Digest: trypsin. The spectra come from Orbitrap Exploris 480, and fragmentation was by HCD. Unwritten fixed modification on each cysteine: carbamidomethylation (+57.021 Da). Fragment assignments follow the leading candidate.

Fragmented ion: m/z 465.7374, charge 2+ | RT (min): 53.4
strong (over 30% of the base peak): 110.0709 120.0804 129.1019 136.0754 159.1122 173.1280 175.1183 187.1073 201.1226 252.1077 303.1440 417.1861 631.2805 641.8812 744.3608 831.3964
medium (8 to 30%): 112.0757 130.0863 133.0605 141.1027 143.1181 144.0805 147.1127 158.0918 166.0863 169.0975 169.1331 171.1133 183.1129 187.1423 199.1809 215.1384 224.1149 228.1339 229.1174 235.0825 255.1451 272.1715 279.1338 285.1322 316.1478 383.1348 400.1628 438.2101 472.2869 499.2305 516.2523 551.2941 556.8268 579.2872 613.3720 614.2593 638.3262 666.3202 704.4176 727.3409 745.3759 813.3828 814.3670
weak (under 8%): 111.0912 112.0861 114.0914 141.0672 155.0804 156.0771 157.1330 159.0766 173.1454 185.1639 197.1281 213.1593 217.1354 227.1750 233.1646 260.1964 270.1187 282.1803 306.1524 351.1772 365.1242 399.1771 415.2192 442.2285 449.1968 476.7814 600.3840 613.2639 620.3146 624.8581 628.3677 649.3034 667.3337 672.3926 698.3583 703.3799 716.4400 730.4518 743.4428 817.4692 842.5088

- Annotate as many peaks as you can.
  110.0709 (Imm-H); 120.0804 (Imm-F); 159.1122 (a2); 166.0863 (y1); 169.0975 (b2-H2O); 173.1280 (internal-SL-CO); 183.1129 (internal-SL-H2O); 187.1073 (b2); 201.1226 (internal-SL); 224.1149 (internal-NH-CO); 229.1174 (internal-LD); 252.1077 (internal-NH); 282.1803 (b3-H2O); 285.1322 (y2-H2O); 303.1440 (y2); 316.1478 (y5 2+); 351.1772 (internal-VNH); 399.1771 (y3-H2O); 400.1628 (y3-NH3); 415.2192 (b4); 417.1861 (y3); 442.2285 (internal-LDVN); 499.2305 (y4-NH3); 516.2523 (y4); 613.2639 (y5-H2O); 614.2593 (y5-NH3); 631.2805 (y5); 727.3409 (y6-NH3); 744.3608 (y6); 813.3828 (y7-H2O); 814.3670 (y7-NH3); 831.3964 (y7)

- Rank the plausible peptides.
  VSLDVNHF (near certain)

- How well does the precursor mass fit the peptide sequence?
  Theoretical m/z = 465.7376, thus error = -0.5 ppm.

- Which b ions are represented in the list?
  b2 and b4.

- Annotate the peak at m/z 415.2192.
  That peak, m/z 415.2192, is b4: the first 4 residues (VSLD), charge 1+.